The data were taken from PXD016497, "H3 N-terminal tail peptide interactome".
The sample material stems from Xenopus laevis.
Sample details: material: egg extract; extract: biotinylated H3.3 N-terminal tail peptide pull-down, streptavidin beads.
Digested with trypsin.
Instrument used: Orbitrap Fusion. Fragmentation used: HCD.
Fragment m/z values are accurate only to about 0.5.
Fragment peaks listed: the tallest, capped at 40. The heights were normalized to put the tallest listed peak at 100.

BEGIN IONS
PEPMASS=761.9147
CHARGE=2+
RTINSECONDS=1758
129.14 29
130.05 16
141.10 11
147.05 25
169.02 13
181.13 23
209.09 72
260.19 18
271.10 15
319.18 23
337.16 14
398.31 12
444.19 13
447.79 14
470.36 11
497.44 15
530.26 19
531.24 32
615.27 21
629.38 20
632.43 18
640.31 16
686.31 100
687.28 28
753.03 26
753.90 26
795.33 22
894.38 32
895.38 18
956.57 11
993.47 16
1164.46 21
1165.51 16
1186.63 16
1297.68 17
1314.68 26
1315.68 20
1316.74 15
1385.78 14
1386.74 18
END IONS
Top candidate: HAQTEEVVVGNVIK, near certain
Modified residues: none
Monoisotopic mass: 1521.8151 Da
Explained intensity: 62%
Backbone bonds with an ion: 10 of 13
Fragment ions:
  129.14 y1-H2O
  147.05 y1
  181.13 a2
  209.09 b2
  260.19 y2
  319.18 b3-H2O
  337.16 b3
  398.31 b7^2
  447.79 b8^2
  497.44 b9^2
  530.26 y5
  629.38 y6
  632.43 b12^2
  753.03 precursor-H2O^2
  795.33 b7
  894.38 b8
  895.38 b8 13C
  956.57 y9
  993.47 b9
  1164.46 b11
  1165.51 b11 13C
  1186.63 y11
  1297.68 y12-NH3
  1314.68 y12
  1315.68 y12 13C
  1385.78 y13